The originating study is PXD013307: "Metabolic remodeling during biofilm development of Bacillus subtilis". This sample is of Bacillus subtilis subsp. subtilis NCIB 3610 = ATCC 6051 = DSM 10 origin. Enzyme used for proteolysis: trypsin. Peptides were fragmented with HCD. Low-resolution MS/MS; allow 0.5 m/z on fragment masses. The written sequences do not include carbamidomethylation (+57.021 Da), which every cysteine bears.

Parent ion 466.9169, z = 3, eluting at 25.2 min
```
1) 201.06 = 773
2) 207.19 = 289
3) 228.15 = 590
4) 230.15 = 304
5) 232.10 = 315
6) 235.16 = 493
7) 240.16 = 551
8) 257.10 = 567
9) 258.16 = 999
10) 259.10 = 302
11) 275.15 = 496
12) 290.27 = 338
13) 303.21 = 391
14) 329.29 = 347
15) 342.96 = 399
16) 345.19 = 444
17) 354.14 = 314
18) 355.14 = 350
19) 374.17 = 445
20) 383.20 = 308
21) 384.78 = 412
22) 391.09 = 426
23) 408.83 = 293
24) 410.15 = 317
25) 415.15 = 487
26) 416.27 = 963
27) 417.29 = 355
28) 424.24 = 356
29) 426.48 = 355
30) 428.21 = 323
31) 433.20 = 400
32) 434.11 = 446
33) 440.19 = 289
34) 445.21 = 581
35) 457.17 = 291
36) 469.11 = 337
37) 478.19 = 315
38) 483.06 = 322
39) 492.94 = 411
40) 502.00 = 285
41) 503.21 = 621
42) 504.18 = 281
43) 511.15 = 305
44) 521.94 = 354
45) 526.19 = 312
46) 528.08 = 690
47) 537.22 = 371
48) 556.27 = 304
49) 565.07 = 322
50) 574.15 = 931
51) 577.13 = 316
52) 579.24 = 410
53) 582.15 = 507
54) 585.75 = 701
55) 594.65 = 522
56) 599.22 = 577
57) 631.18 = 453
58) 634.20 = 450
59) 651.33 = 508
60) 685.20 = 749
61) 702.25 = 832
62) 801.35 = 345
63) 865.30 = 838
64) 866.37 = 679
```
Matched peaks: 303.21 [y2], 416.27 [y3], 579.24 [y4], 383.20 [y6++], 440.19 [y7++], 521.94 [y8++], 585.75 [y9++], 408.83 [b10+++], 201.06 [a2], 329.29 [a3], 417.29 [y3 iso1]
Sequence: DIKYNADYIKR
Est. probability: 99%
PTMs: none
Elemental formula: C63H99N17O19
Precursor error: -1.0 ppm
Bond coverage: 8 of 10
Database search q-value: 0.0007
Taxon: Bacillus subtilis